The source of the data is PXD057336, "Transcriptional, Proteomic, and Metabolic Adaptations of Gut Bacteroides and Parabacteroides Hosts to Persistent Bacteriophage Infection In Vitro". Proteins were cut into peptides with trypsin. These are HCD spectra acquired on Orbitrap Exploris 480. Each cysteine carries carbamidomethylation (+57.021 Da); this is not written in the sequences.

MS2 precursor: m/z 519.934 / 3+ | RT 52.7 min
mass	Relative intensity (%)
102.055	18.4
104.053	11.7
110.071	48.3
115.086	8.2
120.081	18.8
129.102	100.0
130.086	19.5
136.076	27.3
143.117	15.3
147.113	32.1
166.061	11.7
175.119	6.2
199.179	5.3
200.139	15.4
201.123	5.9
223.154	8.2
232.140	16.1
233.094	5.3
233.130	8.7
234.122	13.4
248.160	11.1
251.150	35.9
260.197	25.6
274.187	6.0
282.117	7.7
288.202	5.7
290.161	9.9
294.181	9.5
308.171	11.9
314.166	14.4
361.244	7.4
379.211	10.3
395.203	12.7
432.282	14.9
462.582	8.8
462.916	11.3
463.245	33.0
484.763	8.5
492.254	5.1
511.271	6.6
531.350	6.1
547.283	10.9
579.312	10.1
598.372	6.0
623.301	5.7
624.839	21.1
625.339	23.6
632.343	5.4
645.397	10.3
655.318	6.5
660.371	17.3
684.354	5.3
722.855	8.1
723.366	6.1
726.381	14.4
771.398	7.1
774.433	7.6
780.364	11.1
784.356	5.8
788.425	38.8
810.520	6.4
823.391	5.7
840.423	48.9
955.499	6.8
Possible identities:
#1 GSHLPYEENVALTK (very high, 99%)
Modified residues: none; Chemical formula: C69H108N18O23; Explained intensity: 37%; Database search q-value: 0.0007; Neutral mass: 1556.780 Da; Cleavage: one end was not made by the enzyme
Assigned peaks: immonium E = 102.055 | immonium H = 110.071 | y1-H2O = 129.102 | y1-NH3 = 130.086 | immonium Y = 136.076 | y1 = 147.113 | y2 = 248.160 | b3 = 282.117 | y3 = 361.244 | y7-NH3++ = 379.211 | b4 = 395.203 | y4 = 432.282 | b5 = 492.254 | y5 = 531.350 | y6 = 645.397 | b6 = 655.318 | y7 = 774.433 | b7 = 784.356